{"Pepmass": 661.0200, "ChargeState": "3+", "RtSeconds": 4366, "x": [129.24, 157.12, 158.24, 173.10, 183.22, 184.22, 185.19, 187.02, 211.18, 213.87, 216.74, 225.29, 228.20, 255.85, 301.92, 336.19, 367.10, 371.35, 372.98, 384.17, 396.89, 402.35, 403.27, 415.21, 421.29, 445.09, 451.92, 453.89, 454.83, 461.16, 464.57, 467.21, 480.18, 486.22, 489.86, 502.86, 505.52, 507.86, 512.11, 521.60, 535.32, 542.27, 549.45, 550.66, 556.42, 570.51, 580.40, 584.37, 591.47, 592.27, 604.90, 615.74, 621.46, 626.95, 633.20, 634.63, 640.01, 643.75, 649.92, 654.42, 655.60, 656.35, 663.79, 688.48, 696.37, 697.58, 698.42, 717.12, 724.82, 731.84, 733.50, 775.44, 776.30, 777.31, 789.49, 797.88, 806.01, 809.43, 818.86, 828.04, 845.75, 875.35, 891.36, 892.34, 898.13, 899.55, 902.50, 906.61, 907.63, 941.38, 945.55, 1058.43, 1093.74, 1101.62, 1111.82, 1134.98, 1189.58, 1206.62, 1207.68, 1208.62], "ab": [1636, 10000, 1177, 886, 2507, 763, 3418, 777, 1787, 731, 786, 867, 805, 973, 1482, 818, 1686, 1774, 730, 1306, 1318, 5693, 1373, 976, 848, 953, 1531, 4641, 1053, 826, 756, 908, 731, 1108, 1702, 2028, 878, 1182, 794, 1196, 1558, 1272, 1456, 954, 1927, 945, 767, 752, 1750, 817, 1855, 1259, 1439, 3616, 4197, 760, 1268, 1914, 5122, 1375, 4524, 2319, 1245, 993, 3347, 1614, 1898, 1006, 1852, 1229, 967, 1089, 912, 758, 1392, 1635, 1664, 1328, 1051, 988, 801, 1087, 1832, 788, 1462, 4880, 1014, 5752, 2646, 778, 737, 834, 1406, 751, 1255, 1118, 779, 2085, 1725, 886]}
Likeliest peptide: AIADYKINGEPLFFPSAK
P(correct): 99%
PTMs: none | Chemical formula: C94H141N21O26 | Monoisotopic mass: 1980.0357 Da | Precursor mass error: +1.3 ppm | Explained intensity: 33% | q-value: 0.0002
Identified fragments: 157.12: a2, 906.61: y8, 402.35: y4, 453.89: y8 2+, 185.19: b2, 696.37: y6, 907.63: y8 isotope, 1206.62: y11, 643.75: b12 2+, 724.82: y13 2+, 371.35: b4, 1207.68: y11 isotope, 806.01: y14 2+, 549.45: y5, 403.27: y4 isotope, 809.43: y7, 775.44: b7, 717.12: b13 2+, 228.20: a3, 1189.58: y11-NH3

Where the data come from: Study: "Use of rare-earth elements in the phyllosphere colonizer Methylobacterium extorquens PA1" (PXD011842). Organism(s): Methylorubrum extorquens PA1. The sample: strain: PA1; material: bacterial cells; setting: in planta (Arabidopsis thaliana phyllosphere). Digestion: trypsin. Mass spectrometer: Orbitrap Fusion. Fragmentation method: HCD. Low-resolution MS/MS; allow 0.5 m/z on fragment masses.